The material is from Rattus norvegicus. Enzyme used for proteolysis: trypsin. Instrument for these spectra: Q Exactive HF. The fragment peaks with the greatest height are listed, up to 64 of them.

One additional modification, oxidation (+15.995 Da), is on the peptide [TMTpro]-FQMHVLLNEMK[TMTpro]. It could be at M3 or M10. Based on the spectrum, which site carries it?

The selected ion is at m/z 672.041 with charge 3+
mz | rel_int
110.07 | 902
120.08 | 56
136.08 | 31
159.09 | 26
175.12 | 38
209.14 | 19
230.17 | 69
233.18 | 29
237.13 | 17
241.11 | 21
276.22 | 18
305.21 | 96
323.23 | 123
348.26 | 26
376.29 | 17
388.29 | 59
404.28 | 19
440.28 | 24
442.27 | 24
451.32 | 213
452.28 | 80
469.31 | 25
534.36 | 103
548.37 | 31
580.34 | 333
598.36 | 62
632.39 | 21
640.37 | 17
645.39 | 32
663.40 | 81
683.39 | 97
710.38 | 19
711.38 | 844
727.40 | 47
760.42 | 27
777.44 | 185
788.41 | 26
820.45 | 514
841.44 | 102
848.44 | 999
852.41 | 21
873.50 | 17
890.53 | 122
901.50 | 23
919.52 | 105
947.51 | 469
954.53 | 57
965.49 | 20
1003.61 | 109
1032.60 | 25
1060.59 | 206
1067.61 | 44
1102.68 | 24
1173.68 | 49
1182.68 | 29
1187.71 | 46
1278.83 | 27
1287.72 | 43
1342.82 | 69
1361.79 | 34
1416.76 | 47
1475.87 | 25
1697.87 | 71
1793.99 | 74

M10 is the site: [TMTpro]-FQMHVLLNEM[Oxidation]K[TMTpro]. M10 accounts for b3 at 711.38, b4 at 848.44 and b5 at 947.51, which M3 cannot do.

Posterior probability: 99%
Matched peaks:
- b4, 848.44
- Imm-H, 110.07
- b3, 711.38
- a4, 820.45
- b5, 947.51
- b2, 580.34
- y1, 451.32
- b6, 1060.59
- y4-CH4SO, 777.44
- y5-CH4SO, 890.53
- y6-CH4SO, 1003.61
- a5, 919.52
- y2-CH4SO, 534.36
- y4, 841.44
- a3, 683.39
- intact tag, 305.21
- y3-CH4SO, 663.40
- b1, 452.28
- y2, 598.36
- y5, 954.53
- Imm-F, 120.08
- b7, 1173.68
- y3, 727.40
- b9, 1416.76
- y6, 1067.61
- b8, 1287.72
- a6, 1032.60
- internal VLLN, 440.28
- y7-CH4SO, 1102.68
- internal HV-CO, 209.14
- internal HV, 237.13